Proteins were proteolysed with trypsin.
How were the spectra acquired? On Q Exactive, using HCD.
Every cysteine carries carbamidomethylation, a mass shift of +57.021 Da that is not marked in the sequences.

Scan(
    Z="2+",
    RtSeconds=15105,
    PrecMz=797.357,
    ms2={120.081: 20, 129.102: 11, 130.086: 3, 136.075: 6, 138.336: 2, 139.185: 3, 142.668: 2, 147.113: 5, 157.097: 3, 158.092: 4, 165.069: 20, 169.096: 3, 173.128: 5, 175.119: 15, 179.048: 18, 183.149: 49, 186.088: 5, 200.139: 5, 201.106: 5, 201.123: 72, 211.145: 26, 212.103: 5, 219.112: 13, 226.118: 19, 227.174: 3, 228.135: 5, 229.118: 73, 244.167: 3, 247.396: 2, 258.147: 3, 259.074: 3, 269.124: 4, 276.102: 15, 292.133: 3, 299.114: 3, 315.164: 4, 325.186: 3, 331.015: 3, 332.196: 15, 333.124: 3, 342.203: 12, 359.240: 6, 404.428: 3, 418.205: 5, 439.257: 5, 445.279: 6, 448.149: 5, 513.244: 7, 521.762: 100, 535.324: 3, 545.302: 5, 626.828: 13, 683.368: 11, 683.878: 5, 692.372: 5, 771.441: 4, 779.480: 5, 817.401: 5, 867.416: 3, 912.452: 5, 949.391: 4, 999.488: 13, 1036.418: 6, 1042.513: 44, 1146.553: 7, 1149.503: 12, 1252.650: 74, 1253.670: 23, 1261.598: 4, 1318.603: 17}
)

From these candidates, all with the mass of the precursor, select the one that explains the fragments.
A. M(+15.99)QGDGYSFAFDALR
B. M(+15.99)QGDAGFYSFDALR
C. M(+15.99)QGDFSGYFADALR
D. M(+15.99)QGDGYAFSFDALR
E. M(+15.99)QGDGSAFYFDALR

Answer: C

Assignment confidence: high
Peaks accounted for: 175.119 [y1], 359.240 [y3], 545.302 [y5], 692.372 [y6], 912.452 [y8], 999.488 [y9], 1146.553 [y10], 1261.598 [y11], 1318.603 [y12], 276.102 [b2], 333.124 [b3], 448.149 [b4], 158.092 [y1-17], 212.103 [b2-64], 259.074 [b2-17], 269.124 [b3-64], 120.081 [Imm-F], 136.075 [Imm-Y]
Probable second peptide in the scan: DIIPLPQVNDNVEK [z=2] - 147.113 [y1], 229.118 [b2], 342.203 [b3], 439.257 [b4], 817.401 [y7], 1042.513 [y9], 1252.650 [y11]